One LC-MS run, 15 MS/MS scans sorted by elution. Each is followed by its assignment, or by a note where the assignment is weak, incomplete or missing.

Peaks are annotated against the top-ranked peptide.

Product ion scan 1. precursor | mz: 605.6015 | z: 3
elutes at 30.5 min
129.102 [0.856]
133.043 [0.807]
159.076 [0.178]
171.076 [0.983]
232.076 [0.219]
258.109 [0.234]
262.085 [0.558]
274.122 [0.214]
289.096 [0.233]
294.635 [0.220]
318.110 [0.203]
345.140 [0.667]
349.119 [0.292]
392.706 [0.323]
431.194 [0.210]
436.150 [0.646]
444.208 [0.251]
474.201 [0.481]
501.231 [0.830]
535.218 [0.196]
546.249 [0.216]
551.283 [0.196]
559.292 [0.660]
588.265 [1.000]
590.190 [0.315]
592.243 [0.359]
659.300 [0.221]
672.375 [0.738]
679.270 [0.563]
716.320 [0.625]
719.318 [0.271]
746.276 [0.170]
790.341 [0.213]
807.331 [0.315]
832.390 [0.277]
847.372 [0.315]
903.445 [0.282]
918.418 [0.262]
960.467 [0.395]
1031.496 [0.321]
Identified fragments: 559.292 (b5); 672.375 (b6 +I); 903.445 (b8 +C[Carbamidomethyl]A); 960.467 (b9 +G); 1031.496 (b10 +A); 289.096 (int(C[Carbamidomethyl]AG)); 318.110 (int(DAM)); 431.194 (int(DAMI)); 133.043 (C(cam) immonium)
Ranking:
1) IKDAMIC[Carbamidomethyl]AGASGVSSC[Carbamidomethyl]MG | 90%
Precursor error: -0.2 ppm | Share of listed intensity explained: 24% | Bond coverage: 5 of 17 | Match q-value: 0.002

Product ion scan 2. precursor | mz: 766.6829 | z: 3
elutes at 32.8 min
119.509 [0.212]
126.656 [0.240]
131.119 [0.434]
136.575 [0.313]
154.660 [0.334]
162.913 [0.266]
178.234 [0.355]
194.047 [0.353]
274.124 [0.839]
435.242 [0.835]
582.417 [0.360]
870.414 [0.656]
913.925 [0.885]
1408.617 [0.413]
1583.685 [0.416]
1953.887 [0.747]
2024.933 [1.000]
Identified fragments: 435.242 (y3 +C[Carbamidomethyl]KK); 1953.887 (y20); 2024.933 (y21 +A); 274.124 (b2 +IC[Carbamidomethyl])
Ranking:
1) IC[Carbamidomethyl]AGASGVSSC[Carbamidomethyl]MGDSGGPLVC[Carbamidomethyl]KK | 60%

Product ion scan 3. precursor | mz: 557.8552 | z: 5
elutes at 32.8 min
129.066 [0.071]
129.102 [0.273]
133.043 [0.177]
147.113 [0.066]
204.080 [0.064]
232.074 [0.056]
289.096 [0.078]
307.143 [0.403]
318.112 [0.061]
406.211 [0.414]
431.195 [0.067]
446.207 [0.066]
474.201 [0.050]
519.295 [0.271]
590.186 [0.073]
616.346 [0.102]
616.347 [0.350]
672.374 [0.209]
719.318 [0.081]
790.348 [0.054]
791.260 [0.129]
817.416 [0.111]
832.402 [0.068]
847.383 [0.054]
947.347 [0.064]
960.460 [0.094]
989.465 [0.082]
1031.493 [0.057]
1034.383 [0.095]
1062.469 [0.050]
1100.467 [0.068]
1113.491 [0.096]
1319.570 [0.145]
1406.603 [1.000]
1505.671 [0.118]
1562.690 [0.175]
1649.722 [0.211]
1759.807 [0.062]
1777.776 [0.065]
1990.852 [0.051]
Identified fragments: 147.113 (y1 +K); 307.143 (y2 +C[Carbamidomethyl]); 406.211 (y3 +V); 519.295 (y4 +L); 616.347 (y5 +P); 817.416 (y8 +SGG); 989.465 (y10 +GD); 129.102 (y1-H2O); 289.096 (int(C[Carbamidomethyl]AG)); 133.043 (C(cam) immonium)
Ranking:
1) TM[Oxidation]LC[Carbamidomethyl]AGDARGQKDSC[Carbamidomethyl]QGDSGGPLVC[Carbamidomethyl]K at M+1 | 85%
Share of listed intensity explained: 38% | Bond coverage: 7 of 25 | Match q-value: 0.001 | Source protein: Granzyme K (GZMK, E1B7C7)

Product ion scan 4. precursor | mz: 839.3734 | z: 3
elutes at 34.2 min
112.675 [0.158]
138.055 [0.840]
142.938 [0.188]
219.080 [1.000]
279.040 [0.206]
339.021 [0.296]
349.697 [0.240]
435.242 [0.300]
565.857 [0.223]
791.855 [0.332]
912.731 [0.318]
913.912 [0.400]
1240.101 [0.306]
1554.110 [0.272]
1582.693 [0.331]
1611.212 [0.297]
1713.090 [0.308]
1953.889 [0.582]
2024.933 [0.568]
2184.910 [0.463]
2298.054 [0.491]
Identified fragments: 435.242 (y3 +C[Carbamidomethyl]KK); 1582.693 (y15); 791.855 (y15++); 1953.889 (y20); 2024.933 (y21 +A); 2184.910 (y22 +C[Carbamidomethyl]); 2298.054 (y23 +I); 219.080 (b2 +AM[Oxidation])
Ranking:
1) AM[Oxidation]IC[Carbamidomethyl]AGASGVSSC[Carbamidomethyl]MGDSGGPLVC[Carbamidomethyl]KK | 90%
Precursor error: -0.6 ppm | Share of listed intensity explained: 50% | Bond coverage: 6 of 24 | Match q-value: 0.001

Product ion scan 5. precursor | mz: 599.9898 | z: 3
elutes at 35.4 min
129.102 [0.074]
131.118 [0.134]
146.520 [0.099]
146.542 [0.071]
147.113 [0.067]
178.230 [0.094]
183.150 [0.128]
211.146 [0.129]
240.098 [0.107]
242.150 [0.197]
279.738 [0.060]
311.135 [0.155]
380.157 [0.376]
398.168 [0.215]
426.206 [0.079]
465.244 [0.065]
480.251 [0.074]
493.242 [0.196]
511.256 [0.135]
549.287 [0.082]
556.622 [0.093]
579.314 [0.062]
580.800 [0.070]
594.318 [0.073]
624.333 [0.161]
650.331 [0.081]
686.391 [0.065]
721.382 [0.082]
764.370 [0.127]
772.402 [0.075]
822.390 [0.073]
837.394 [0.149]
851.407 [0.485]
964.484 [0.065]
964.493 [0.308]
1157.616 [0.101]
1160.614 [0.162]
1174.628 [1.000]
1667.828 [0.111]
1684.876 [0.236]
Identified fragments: 147.113 (y1 +K); 549.287 (y4 +NC[Carbamidomethyl]K); 650.331 (y5 +T); 764.370 (y6 +N); 851.407 (y7 +S); 426.206 (y7++); 964.484 (y8 +L); 1174.628 (y10 +PL); 1684.876 (y15); 242.150 (b2 +LQ); 511.256 (b5 +Q[Ammonia-loss]AS); 624.333 (b6 +L); 721.382 (b7 +P); 129.102 (y1-H2O); 1157.616 (y10-NH3); 579.314 (y10-NH3++); 1667.828 (y15-NH3); 493.242 (b5-H2O); 594.318 (prec-NH3+++); 183.150 (int(LP-CO)); 211.146 (int(LP)); 240.098 (int(QQ[Ammonia-loss])); 311.135 (int(QQ[Ammonia-loss]A)); 398.168 (int(QQ[Ammonia-loss]AS))
Ranking:
1) LQQ[Ammonia-loss]ASLPLLSNTNC[Carbamidomethyl]KK | 70%

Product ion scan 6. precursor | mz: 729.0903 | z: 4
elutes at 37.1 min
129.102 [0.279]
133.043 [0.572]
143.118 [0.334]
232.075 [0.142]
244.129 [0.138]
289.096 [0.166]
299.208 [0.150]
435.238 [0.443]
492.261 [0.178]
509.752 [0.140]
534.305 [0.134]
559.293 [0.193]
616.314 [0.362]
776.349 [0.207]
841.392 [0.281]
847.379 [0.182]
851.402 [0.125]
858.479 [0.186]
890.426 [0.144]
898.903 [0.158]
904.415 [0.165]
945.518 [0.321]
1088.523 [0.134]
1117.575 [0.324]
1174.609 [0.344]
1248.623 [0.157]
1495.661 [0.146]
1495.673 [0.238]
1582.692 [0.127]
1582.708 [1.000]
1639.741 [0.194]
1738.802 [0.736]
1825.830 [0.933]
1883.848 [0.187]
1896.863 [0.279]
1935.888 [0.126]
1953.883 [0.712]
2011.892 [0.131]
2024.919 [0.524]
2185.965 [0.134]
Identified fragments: 435.238 (y3 +C[Carbamidomethyl]KK); 534.305 (y4 +V); 858.479 (y8); 945.518 (y9 +S); 1117.575 (y11 +GD); 559.293 (y11++); 1248.623 (y12 +M); 1495.673 (y14 +SC[Carbamidomethyl]); 1582.708 (y15 +S); 841.392 (y16++ +V); 1738.802 (y17 +G); 1825.830 (y18 +S); 1896.863 (y19 +A); 1953.883 (y20 +G); 2024.919 (y21 +A); 299.208 (b2 +IK[Carbamidomethyl]); 616.314 (b5 +DAM); 1088.523 (b10); 898.903 (b17++); 129.102 (y1-H2O); 904.415 (y18-H2O++); 1935.888 (y20-H2O); 232.075 (int(C[Carbamidomethyl]A)); 244.129 (int(SGV)); 289.096 (int(C[Carbamidomethyl]AG)); 133.043 (C(cam) immonium)
Ranking:
1) IK[Carbamidomethyl]DAMIC[Carbamidomethyl]AGASGVSSC[Carbamidomethyl]MGDSGGPLVC[Carbamidomethyl]KK | 55%
2) [Carbamidomethyl]-IKDAMIC[Carbamidomethyl]AGASGVSSC[Carbamidomethyl]MGDSGGPLVC[Carbamidomethyl]KK | 10%
The fragments leave the site open.

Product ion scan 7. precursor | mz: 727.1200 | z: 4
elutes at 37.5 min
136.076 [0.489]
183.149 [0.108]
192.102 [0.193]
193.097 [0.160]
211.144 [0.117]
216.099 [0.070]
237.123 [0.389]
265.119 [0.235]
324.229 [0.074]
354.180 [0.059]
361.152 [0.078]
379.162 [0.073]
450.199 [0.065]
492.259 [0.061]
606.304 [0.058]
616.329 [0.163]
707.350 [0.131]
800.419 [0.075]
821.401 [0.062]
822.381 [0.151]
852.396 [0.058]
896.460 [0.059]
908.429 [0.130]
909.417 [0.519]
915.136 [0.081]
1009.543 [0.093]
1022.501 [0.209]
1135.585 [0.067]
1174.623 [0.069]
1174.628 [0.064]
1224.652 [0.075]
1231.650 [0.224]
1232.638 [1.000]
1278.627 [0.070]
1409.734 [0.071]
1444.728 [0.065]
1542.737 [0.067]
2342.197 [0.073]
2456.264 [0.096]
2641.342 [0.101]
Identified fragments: 822.381 (y6); 909.417 (y7 +S); 1022.501 (y8 +L); 1135.585 (y9 +L); 1232.638 (y10 +P); 2456.264 (y21); 2641.342 (y23 +NA); 265.119 (b2 +YT); 379.162 (b3 +N); 450.199 (b4 +A); 361.152 (b3-H2O); 1542.737 (b14-H2O); 237.123 (a2); 183.149 (int(LP-CO)); 211.144 (int(LP)); 216.099 (int(TN)); 324.229 (int(LPL)); 136.076 (Y immonium)
Ranking:
1) YTNANTPDRLQQASLPLLSNTNC[Carbamidomethyl]K[Carboxymethyl]K | 35%

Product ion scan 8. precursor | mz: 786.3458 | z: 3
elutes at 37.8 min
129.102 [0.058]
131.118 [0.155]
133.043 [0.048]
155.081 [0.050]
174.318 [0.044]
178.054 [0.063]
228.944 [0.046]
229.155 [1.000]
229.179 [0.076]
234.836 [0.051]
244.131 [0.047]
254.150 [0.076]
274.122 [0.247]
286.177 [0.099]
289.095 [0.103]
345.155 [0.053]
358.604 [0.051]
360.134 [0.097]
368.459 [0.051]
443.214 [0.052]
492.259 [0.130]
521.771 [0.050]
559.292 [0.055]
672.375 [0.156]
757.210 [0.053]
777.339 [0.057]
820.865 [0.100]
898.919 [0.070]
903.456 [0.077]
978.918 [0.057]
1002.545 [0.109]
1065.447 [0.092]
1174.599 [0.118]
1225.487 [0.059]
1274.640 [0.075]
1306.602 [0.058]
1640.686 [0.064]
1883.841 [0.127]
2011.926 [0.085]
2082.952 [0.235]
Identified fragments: 229.155 (y2 +PL); 286.177 (y3 +G); 559.292 (b5); 672.375 (b6 +I); 903.456 (b8 +C[Carbamidomethyl]A); 1274.640 (b13); 443.214 (b8-H2O++); 244.131 (int(SGV)); 289.095 (int(C[Carbamidomethyl]AG)); 360.134 (int(C[Carbamidomethyl]AGA)); 133.043 (C(cam) immonium)
Ranking:
1) IKDAMIC[Carbamidomethyl]AGASGVSSC[Carbamidomethyl]M[Oxidation]GDSGGPL | 90%
Precursor error: -0.5 ppm | Share of listed intensity explained: 42% | Bond coverage: 6 of 23 | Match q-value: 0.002

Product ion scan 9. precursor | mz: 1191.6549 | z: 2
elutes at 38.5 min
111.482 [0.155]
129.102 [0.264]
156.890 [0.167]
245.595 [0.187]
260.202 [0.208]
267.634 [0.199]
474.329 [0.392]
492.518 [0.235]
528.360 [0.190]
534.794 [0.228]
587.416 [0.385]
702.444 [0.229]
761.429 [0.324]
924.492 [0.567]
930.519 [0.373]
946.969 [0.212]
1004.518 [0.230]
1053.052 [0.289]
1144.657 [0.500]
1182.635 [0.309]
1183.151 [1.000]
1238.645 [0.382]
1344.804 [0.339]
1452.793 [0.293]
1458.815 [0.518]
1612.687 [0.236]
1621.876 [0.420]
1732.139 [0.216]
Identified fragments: 260.202 (y2 +LK); 474.329 (y4 +TL); 587.416 (y5 +I); 702.444 (y6 +D); 930.519 (y8 +NN); 1144.657 (y10 +TI); 1458.815 (y13 +NSL); 1621.876 (y14 +Y); 761.429 (b6); 924.492 (b7 +Y); 1238.645 (b10 +NSL); 1452.793 (b12 +TI); 1053.052 (b18-H2O++); 129.102 (a1); 1182.635 (prec-H2O++); 1183.151 (prec-NH3++)
Ranking:
1) [Carbamidomethyl]-VFKNSKYNSLTINNDITLLK | 25%
2) VFKNSK[Carbamidomethyl]YNSLTINNDITLLK | 5%
3) VFK[Carbamidomethyl]NSKYNSLTINNDITLLK | 5%
The fragments leave the site open.

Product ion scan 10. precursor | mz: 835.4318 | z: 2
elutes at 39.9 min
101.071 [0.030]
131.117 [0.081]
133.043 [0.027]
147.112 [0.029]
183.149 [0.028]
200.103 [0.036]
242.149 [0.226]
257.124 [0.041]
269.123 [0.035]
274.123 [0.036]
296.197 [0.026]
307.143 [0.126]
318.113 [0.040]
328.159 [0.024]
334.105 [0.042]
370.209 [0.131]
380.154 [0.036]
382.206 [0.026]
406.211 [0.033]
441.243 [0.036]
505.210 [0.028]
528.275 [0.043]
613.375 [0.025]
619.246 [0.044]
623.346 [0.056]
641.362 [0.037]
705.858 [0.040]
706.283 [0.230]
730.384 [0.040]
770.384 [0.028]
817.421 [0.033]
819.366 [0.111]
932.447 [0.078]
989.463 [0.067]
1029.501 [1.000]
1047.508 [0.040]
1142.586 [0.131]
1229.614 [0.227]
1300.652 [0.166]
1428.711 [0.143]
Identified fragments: 147.112 (y1 +K); 307.143 (y2 +C[Carbamidomethyl]); 505.210 (y4 +TN[Ammonia-loss]); 619.246 (y5 +N); 706.283 (y6 +S); 819.366 (y7 +L); 932.447 (y8 +L); 1029.501 (y9 +P); 1142.586 (y10 +L); 1229.614 (y11 +S); 1300.652 (y12 +A); 1428.711 (y13 +Q); 242.149 (b2 +LQ); 370.209 (b3 +Q); 441.243 (b4 +A); 528.275 (b5 +S); 641.362 (b6 +L); 705.858 (y13-H2O++); 770.384 (y14-NH3++); 623.346 (b6-H2O); 200.103 (int(QA)); 257.124 (int(QQ)); 328.159 (int(QQA)); 101.071 (Q immonium); 133.043 (C(cam) immonium)
Ranking:
1) LQQASLPLLSNTN[Ammonia-loss]C[Carbamidomethyl]K | 60%
2) LQQASLPLLSN[Ammonia-loss]TNC[Carbamidomethyl]K | 15%
The fragments leave the site open.

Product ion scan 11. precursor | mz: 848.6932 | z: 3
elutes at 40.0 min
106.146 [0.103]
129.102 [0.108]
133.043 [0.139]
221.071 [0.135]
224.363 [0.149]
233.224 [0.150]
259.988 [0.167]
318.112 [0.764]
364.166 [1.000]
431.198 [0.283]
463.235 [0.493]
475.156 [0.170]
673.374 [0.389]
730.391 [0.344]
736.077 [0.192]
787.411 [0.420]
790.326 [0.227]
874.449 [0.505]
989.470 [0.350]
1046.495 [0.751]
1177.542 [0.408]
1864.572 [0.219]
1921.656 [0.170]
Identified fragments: nothing assigned
Ranking: no confident match

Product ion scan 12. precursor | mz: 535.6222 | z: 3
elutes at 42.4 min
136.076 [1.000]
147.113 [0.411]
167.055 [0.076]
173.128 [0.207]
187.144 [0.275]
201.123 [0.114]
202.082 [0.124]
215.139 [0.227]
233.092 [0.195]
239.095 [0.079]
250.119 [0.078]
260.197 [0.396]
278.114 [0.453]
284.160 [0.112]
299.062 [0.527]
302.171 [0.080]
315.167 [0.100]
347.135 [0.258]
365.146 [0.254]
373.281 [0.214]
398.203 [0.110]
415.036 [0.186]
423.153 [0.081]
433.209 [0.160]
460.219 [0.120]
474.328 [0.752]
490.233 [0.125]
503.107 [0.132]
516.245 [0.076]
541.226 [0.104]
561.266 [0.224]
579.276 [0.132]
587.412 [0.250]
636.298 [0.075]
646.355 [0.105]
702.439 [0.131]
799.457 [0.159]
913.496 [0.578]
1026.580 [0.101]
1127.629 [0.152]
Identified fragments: 147.113 (y1 +K); 260.197 (y2 +L); 373.281 (y3 +L); 187.144 (y3++); 474.328 (y4 +T); 587.412 (y5 +I); 702.439 (y6 +D); 799.457 (y7 +N[Ammonia-loss]); 913.496 (y8 +N); 1026.580 (y9 +I); 1127.629 (y10 +T); 278.114 (b2 +YN); 365.146 (b3 +S); 579.276 (b5 +LT); 347.135 (b3-H2O); 460.219 (b4-H2O); 561.266 (b5-H2O); 250.119 (a2); 173.128 (int(SL-CO)); 201.123 (int(SL)); 202.082 (int(NS)); 215.139 (int(LT)); 284.160 (int(SLT-H2O)); 302.171 (int(SLT)); 315.167 (int(NSL)); 136.076 (Y immonium)
Ranking:
1) YNSLTINN[Ammonia-loss]DITLLK | 65%
2) YNSLTIN[Ammonia-loss]NDITLLK | 10%
The fragments leave the site open.

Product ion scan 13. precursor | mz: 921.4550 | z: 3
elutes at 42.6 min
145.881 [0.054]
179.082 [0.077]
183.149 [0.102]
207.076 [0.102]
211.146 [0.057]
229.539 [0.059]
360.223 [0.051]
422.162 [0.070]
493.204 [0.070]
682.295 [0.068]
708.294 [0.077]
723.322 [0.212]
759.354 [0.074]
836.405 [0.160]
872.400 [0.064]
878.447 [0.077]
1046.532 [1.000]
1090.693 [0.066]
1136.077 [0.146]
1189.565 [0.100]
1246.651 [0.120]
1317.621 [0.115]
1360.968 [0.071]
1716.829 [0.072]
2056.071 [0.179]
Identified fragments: 723.322 (y6); 836.405 (y7 +L); 1046.532 (y9 +PL); 1246.651 (y11 +SL); 207.076 (b1 +[Carbamyl]-Y); 422.162 (b3 +TN); 493.204 (b4 +A); 708.294 (b6 +NT); 1189.565 (b10); 1317.621 (b11 +Q); 1716.829 (b15); 179.082 (a1); 183.149 (int(LP-CO)); 211.146 (int(LP))
Ranking:
1) [Carbamyl]-YTNANTPDRLQQASLPLLSNTNC[Carbamidomethyl]K | 40%

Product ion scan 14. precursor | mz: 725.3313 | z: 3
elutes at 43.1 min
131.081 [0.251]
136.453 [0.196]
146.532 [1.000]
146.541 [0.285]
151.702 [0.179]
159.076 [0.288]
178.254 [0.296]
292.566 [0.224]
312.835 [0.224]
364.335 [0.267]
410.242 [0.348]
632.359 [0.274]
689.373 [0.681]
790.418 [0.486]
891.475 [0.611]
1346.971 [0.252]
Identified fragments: 632.359 (y5); 689.373 (y6 +G); 790.418 (y7 +T); 891.475 (y8 +T); 159.076 (b2 +SA); 131.081 (a2)
Ranking:
1) SASDDFAAGTTC[Carbamidomethyl]VTTGWGLTR | 90%
Precursor error: -1.2 ppm | Share of listed intensity explained: 44% | Bond coverage: 5 of 20 | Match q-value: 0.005

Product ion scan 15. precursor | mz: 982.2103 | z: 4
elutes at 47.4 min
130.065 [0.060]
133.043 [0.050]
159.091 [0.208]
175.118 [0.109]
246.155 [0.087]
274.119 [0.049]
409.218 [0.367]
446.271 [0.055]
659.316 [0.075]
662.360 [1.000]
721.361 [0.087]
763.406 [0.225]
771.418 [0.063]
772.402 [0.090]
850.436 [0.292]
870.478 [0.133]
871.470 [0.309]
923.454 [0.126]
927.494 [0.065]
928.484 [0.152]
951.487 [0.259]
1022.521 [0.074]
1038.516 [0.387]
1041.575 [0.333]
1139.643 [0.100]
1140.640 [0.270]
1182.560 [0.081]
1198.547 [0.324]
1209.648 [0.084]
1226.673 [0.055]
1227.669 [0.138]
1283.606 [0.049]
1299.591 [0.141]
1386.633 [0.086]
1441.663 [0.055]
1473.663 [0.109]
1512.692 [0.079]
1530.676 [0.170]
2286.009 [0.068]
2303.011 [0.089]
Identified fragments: 175.118 (y1 +R); 446.271 (y4 +GLT); 721.361 (y6 +GW[Dioxidation]); 923.454 (y8 +TT); 1022.521 (y9 +V); 1182.560 (y10 +C[Carbamidomethyl]); 1283.606 (y11 +T); 1441.663 (y13 +GT); 1512.692 (y14 +A); 2303.011 (y22); 2286.009 (y22-NH3); 133.043 (C(cam) immonium); 159.091 (W immonium)
Ranking:
1) LSTAASFSQTVSAVC[Carbamidomethyl]LPSASDDFAAGTTC[Carbamidomethyl]VTTGW[Dioxidation]GLTR | 40%

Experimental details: Protease used: trypsin. Fragmentation | HCD.